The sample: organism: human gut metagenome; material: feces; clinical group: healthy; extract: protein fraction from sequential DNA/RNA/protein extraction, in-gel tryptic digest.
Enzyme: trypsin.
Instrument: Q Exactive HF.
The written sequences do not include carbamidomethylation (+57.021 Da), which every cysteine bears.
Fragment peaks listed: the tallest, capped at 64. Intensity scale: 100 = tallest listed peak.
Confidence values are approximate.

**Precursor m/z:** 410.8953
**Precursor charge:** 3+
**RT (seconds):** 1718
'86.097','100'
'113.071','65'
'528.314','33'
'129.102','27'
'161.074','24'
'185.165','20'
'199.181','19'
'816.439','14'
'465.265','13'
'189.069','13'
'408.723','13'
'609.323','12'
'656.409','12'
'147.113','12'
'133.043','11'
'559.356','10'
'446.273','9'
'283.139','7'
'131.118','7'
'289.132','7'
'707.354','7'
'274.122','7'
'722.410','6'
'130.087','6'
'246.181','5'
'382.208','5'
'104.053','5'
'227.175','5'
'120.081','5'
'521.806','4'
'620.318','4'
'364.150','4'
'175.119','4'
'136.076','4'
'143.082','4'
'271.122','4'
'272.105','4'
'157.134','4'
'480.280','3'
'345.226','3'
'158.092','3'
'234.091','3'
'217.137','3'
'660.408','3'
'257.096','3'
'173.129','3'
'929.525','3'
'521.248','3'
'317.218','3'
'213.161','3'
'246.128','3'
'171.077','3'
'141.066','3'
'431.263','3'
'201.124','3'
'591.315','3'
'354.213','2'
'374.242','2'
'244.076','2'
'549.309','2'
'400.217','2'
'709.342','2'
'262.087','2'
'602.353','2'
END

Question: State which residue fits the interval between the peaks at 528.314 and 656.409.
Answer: The residue mass of lysine (K) is 128.095, which matches the gap of 128.095.

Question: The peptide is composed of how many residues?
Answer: 11 residues.

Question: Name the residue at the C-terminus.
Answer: Lysine, written K.

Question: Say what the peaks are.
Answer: {"immonium L/I": 86.10, "immonium M": 104.05, "y1-H2O": 129.10, "y1-NH3": 130.09, "immonium C(cam)": 133.04, "y1": 147.11, "a2": 161.07, "b2": 189.07, "internal IL-CO": 199.18, "internal IL": 227.18, "internal LC-CO": 246.13, "y2": 246.18, "internal LC": 274.12, "internal PGQ": 283.14, "internal CK": 289.13, "y3": 374.24, "internal PGQV": 382.21, "y7++": 408.72, "y4": 431.26, "y8++": 465.27, "y9++": 521.81, "y5": 528.31, "y6": 656.41, "y7": 816.44, "y8": 929.53}

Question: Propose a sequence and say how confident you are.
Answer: {"GMILCKPGQVK": "very strong"}

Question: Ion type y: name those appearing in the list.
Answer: y1, y2, y3, y4, y5, y6, y7, y8 and y9.

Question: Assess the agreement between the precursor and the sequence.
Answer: The deviation from the calculated m/z of 410.8948 is +1.3 ppm.

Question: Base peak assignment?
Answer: Ion: immonium L/I. m/z: 86.097. Corresponds to the immonium ion of leucine or isoleucine.